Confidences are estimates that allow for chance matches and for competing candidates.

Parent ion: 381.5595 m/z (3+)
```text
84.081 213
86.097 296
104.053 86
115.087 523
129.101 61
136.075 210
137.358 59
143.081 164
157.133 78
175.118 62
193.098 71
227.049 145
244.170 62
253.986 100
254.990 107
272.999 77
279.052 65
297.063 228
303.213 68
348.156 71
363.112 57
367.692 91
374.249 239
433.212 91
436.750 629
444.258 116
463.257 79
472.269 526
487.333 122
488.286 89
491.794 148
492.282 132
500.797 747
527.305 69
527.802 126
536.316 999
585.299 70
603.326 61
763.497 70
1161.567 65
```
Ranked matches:
1. AALRDELARK - 0.99
Mods: none
Formula: C48H87N17O15
Calculated monoisotopic mass: 1141.6568 Da
Mass error: -0.1 ppm
Intensity explained: 56%
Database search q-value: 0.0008
Neutral mass: 1141.657 Da
Residues the ladder does not order: R4-E6, R9-K10
Interpreted peaks: [(84.081, "immonium K-NH3"), (86.097, "immonium L/I"), (115.087, "a2"), (129.101, "y1-H2O"), (143.081, "b2"), (244.170, "y4 2+"), (303.213, "y2"), (374.249, "y3"), (444.258, "y7 2+"), (487.333, "y4"), (491.794, "y8-H2O 2+"), (492.282, "y8-NH3 2+"), (500.797, "y8 2+"), (527.305, "y9-H2O 2+"), (527.802, "y9-NH3 2+"), (536.316, "y9 2+")]

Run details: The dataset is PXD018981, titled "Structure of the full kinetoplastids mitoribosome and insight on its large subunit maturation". The study's record names Leishmania tarentolae and Trypanosoma cruzi cruzi. Peptides were produced with trypsin as the protease. Spectra were acquired on Q Exactive.